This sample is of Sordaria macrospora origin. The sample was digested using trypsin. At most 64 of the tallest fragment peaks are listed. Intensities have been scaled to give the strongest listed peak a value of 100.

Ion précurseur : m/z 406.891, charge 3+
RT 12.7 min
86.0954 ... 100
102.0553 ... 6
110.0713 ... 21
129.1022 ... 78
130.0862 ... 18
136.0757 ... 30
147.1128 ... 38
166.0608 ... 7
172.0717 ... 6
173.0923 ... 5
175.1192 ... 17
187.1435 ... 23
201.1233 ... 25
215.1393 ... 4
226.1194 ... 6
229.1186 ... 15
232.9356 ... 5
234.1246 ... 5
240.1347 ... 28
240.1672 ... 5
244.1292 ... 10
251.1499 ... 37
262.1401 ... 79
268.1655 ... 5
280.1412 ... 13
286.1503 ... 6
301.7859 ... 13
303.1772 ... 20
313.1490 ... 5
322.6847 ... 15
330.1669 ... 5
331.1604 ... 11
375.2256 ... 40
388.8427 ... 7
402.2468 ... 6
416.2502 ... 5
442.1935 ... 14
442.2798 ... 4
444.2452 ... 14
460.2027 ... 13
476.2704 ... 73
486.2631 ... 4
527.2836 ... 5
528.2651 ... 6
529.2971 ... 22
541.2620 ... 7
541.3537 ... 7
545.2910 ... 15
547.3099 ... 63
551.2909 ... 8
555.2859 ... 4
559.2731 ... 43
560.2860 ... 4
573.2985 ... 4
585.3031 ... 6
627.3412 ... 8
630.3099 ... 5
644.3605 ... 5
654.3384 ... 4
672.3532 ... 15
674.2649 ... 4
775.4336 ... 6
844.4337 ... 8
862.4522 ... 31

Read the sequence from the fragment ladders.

For precursor m/z 406.891 and charge 3+: neutral mass 1217.651 Da.

y series, read from the C-terminus, beginning at water plus a proton (19.018):
y1 147.1128: +128.0950 = K
y2 262.1401: +115.0273 = D
y3 375.2256: +113.0855 = L/I
y4 476.2704: +101.0448 = T
y5 547.3099: +71.0395 = A
y ion 862.4522: +315.1423 = residues left unassigned
Delta (MH+ - last y): 356.21 = residues left unassigned

Start at 1.007 (a proton) and follow the b series from the N-terminus:
b2 229.1186: +228.1113 = a gap consistent with D + L/I, or E + V, or M + P
b4 444.2452: +215.1266 = a gap consistent with K + S
b5 559.2731: +115.0279 = D
b6 672.3532: +113.0801 = L/I

Between the cleavages of b 229.1186 and y 862.4522, by the precursor mass: 128.09 = K
Between the cleavages of b 444.2452 and y 862.4522, by the precursor mass: 87.03 = S

Reading, N- to C-terminus: <gap 228.1113>KSDLATLDK (unresolved stretches are given as masses). L is written for L/I.

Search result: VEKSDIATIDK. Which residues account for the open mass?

VE weighs 228.111, for the gap of 228.1113.
Peptide mass: 1217.650 Da (calculated).

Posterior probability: 0.99
Marked peaks:
86.0954  imm. L/I
102.0553  imm. E
129.1022  y1-H2O
130.0862  y1-NH3
147.1128  y1
173.0923  int AT
187.1435  int TI-CO
201.1233  a2
215.1393  int TI
229.1186  b2
244.1292  y2-H2O
262.1401  y2
280.1412  b5^2
313.1490  int KSD-H2O
330.1669  int TID
331.1604  int KSD
375.2256  y3
416.2502  a4
444.2452  b4
460.2027  int EKSD
476.2704  y4
528.2651  b10-NH3^2
529.2971  y5-H2O
541.2620  b5-H2O
547.3099  y5
551.2909  y10-H2O^2
559.2731  b5
644.3605  a6
672.3532  b6
862.4522  y8